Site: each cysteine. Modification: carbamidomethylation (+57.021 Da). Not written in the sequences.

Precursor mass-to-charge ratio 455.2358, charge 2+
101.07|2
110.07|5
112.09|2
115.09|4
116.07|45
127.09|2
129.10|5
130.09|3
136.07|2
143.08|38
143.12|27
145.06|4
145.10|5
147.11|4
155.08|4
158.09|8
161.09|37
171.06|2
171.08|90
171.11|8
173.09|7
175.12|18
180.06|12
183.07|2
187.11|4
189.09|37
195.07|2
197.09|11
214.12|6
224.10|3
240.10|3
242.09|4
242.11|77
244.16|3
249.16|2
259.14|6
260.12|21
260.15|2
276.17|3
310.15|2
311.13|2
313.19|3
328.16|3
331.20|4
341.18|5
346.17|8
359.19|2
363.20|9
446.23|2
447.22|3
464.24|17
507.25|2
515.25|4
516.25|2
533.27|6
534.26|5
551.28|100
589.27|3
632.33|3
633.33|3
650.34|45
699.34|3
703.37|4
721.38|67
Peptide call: STAVSTSTR, confident, 99%
Elemental formula: C35H64N12O16
Precursor error: +0.8 ppm
Share of listed intensity explained: 76%
Neutral mass: 908.457 Da
Ion assignments: 175.12: y1, 276.17: y2, 363.20: y3, 464.24: y4, 551.28: y5, 650.34: y6, 721.38: y7, 189.09: b2, 260.12: b3, 359.19: b4, 158.09: y1-NH3, 259.14: y2-NH3, 346.17: y3-NH3, 446.23: y4-H2O, 447.22: y4-NH3, 533.27: y5-H2O, 632.33: y6-H2O, 703.37: y7-H2O, 171.08: b2-H2O, 242.11: b3-H2O, 341.18: b4-H2O, 161.09: a2, 331.20: a4, 143.12: internal-AV-CO, 145.10: internal-TA-CO, 155.08: internal-TA-H2O, 171.11: internal-AV, 173.09: internal-TA, 187.11: internal-VS, 112.09: imm(R-NH3)

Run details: Peptides were produced with trypsin as the protease. Data were collected with HCD fragmentation on Q Exactive.